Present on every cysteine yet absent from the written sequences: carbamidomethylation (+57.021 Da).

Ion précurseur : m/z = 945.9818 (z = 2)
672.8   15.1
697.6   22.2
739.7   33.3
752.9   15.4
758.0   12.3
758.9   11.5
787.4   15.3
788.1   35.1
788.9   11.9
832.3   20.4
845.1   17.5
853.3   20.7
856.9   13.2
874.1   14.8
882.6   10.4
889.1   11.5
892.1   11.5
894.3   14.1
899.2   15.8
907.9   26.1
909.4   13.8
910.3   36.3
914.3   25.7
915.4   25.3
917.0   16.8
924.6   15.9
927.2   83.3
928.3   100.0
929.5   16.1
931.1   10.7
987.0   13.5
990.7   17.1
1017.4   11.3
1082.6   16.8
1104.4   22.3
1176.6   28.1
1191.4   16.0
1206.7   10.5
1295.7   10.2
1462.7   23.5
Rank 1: TTLLGLTSNHGVTEYER (prob. 99%)
Theoretical neutral mass: 1889.9483 Da; Bond coverage: 7 of 16; Species: Ceratopteris richardii; Precursor neutral mass: 1889.949 Da; Order not shown by the fragments: G5-T7, N9-H10, G11-T13, E14-R17
What each peak is:
b8	787.4
y14 2+	788.1
y15 2+	845.1
y7	853.3
y9	1104.4
b12-H2O	1176.6
y10	1191.4
b13	1295.7
y13	1462.7

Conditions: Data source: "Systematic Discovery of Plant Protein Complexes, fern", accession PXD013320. The origin of the sample is Ceratopteris richardii. The digesting enzyme was trypsin. Spectra were acquired on Orbitrap Fusion. The fragment scans are low resolution (about ±0.5 m/z).